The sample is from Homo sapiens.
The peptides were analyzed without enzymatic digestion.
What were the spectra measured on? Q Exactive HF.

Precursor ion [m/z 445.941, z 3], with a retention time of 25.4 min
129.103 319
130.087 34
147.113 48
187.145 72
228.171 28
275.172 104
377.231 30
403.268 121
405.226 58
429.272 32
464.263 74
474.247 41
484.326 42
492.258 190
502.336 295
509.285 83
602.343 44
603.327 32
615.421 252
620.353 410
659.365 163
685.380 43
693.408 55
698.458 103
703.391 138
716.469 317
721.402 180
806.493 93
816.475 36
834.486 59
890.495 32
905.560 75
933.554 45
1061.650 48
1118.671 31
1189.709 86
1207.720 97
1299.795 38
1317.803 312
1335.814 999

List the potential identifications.
RTFSKTIVKGAK
Conf.: 99%

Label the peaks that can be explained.
y1: 147.113
y3: 275.172
y4: 403.268
y5: 502.336
y6: 615.421
y7: 716.469
b3: 405.226
b4: 492.258
b5: 620.353
b6: 721.402
b7: 834.486
b8: 933.554
b9: 1061.650
b10: 1118.671
b11: 1189.709
y1-H2O: 129.103
y1-NH3: 130.087
y7-H2O: 698.458
b4-H2O: 474.247
b5-H2O: 602.343
b5-NH3: 603.327
b6-H2O: 703.391
b7-H2O: 816.475
a3: 377.231
a4: 464.263
a6: 693.408
a7: 806.493
a8: 905.560
parent: 1335.814
int. VK: 228.171

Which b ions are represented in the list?
b3, b4, b5, b6, b7, b8, b9, b10 and b11.